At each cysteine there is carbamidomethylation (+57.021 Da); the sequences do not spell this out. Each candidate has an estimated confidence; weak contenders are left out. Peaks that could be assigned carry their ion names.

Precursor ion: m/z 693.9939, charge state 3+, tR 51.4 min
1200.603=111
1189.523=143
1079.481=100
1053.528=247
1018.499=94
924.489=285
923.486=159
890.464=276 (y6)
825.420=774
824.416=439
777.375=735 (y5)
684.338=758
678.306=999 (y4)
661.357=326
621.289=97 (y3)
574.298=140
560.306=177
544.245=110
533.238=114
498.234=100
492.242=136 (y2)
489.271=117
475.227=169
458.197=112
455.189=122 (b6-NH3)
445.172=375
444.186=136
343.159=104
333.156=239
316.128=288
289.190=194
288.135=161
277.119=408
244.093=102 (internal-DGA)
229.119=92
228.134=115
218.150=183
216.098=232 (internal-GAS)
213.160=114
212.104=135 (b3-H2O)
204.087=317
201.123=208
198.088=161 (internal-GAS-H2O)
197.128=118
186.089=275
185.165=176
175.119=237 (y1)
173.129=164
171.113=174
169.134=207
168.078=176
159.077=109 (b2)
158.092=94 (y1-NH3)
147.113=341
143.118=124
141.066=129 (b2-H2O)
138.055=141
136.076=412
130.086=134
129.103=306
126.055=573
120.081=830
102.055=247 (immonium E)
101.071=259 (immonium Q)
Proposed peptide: GTAGNALM[Oxidation]DGASQLVGEN[HexNAc]R, 0.40
Neutral mass: 2078.960 Da

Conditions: Organisms in this study: Homo sapiens and Mus musculus. The protease here was trypsin. MS/MS fragmentation: HCD.